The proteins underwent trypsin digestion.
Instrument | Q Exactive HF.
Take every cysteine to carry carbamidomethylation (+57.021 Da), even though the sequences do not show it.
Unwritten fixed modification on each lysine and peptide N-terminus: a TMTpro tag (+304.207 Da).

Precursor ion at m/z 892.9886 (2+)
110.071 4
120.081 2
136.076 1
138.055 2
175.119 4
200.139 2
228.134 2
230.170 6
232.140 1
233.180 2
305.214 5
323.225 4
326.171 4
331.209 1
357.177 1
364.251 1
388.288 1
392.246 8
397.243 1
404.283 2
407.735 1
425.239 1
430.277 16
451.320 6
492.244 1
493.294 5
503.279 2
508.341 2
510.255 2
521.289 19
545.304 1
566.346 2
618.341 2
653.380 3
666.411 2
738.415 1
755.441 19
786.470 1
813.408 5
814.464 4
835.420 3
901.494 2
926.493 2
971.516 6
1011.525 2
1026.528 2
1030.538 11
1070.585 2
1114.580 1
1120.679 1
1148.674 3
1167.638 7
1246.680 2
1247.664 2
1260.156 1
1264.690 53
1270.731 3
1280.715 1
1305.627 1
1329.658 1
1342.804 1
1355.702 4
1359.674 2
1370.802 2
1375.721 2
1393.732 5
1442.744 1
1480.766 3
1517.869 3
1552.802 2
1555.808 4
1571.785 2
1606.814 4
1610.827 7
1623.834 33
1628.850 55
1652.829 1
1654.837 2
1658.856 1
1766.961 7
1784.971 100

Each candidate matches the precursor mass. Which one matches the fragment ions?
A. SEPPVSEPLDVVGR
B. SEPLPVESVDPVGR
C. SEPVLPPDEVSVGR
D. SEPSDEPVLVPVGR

A, namely SEPPVSEPLDVVGR. How many b and y ions does each candidate match? 18 for A, 9 for B, 9 for C and 9 for D.

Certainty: 0.99
Annotation: y1+ +R 175.119; y2+ +G 232.140; y3+ +V 331.209; y4+ +V 430.277; y5+ +D 545.304; y7+ +PL 755.441; y9+ +SE 971.516; y10+ +V 1070.585; y11+ +P 1167.638; y12+ +P 1264.690; y13+ +E 1393.732; b1+ +S 392.246; b2+ +E 521.289; b3+ +P 618.341; b5+ +PV 814.464; b6+ +S 901.494; b7+ +E 1030.538; b10+ +PLD 1355.702; y7-NH3+ 738.415; y12-H2O+ 1246.680; y12-NH3+ 1247.664; y13-H2O+ 1375.721; b2-H2O+ 503.279; a1+ 364.251; a2+ 493.294; a5+ 786.470; prec+ 1784.971; int. PLD 326.171; int. PLDV 425.239; int. PPVSE 510.255; cleaved tag 305.214